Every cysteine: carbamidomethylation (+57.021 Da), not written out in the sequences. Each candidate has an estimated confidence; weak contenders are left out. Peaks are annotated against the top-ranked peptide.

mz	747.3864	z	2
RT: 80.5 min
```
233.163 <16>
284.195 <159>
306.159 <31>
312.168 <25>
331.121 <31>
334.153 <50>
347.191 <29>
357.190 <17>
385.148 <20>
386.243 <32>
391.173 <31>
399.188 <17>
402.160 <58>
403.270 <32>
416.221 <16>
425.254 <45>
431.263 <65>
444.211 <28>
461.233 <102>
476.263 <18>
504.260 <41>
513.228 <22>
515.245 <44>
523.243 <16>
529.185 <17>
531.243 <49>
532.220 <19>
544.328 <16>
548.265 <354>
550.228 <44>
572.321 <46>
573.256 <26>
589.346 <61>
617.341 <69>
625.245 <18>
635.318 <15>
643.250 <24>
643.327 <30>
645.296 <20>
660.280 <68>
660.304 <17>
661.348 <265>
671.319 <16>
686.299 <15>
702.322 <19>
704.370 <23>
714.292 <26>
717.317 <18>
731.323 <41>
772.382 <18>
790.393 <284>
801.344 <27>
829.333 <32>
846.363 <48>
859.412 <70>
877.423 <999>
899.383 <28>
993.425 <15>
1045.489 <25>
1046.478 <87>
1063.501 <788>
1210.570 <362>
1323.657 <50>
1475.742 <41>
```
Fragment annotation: {"y3": 347.191, "y4": 461.233, "y5": 548.265, "y6": 661.348, "y7": 790.393, "y8": 877.423, "y9": 1063.501, "y10": 1210.570, "y11": 1323.657, "b3": 284.195, "b4": 431.263, "b5": 617.341, "b6": 704.370, "y4-NH3": 444.211, "y5-NH3": 531.243, "y7-H2O": 772.382, "y8-H2O": 859.412, "y9-H2O": 1045.489, "y9-NH3": 1046.478, "a4": 403.270, "a5": 589.346, "internal FW-CO": 306.159, "internal SNE": 331.121, "internal FW": 334.153, "internal SNEA": 402.160, "internal FWSE": 550.228}
Top hit: GLLFWSEISNEAK [very strong]
Formula: C69H104N16O21
Bonds covered: 9 of 12
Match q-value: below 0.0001
Neutral mass: 1492.758 Da
Order not shown by the fragments: G1-L2, E11-K13

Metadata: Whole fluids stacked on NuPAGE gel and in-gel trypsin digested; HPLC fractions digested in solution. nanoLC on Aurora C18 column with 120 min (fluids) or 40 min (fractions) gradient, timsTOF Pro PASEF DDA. The proteins had been digested by trypsin. Measured on timsTOF Pro.